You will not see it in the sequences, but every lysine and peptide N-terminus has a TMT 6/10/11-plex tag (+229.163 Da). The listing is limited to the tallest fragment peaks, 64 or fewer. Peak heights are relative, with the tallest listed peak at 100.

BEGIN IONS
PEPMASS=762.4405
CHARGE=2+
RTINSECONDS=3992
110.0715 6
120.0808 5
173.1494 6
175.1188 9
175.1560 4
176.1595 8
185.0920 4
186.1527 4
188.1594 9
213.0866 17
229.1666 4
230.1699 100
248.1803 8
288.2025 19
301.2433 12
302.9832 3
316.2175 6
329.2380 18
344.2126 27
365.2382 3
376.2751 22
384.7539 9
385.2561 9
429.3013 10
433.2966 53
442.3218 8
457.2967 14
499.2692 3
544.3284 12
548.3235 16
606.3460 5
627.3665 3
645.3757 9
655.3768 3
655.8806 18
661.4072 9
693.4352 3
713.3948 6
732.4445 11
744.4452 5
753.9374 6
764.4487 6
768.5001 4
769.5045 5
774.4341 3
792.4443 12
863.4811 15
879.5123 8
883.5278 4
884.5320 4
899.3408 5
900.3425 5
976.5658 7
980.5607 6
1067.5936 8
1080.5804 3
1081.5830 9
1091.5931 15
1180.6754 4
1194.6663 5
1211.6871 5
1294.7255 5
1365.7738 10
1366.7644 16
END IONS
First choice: HPITNAIDGK, probability 99%
Molecular formula: C62[13C]8H116N16[15N]2O19
Precursor mass error: -13.7 ppm
Backbone bonds with an ion: 5 of 9
Source protein: Laminin subunit alpha-2 (LAMA2, A0A9L0S8T8)
Protein's organism: Equus caballus
Measured neutral mass: 1522.866 Da
Ion assignments: imm H at 110.07 | whole tag at 230.17 | y1+ at 376.28 | y2+ at 433.30 | y3+ at 548.32 | y4+ at 661.41 | y5+ at 732.44 | precursor-NH3++ at 753.94 | b8+ at 1091.59

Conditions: Species of origin: Equus caballus. The sample: strain: Warmblood; material: gluteus medius muscle; mixed groups: myofibrillar myopathy and control horses in one TMT10 set; extract: RIPA buffer protein extract, tryptic peptides. Digestion of the proteins employed trypsin. Instrument of acquisition: Q Exactive HF.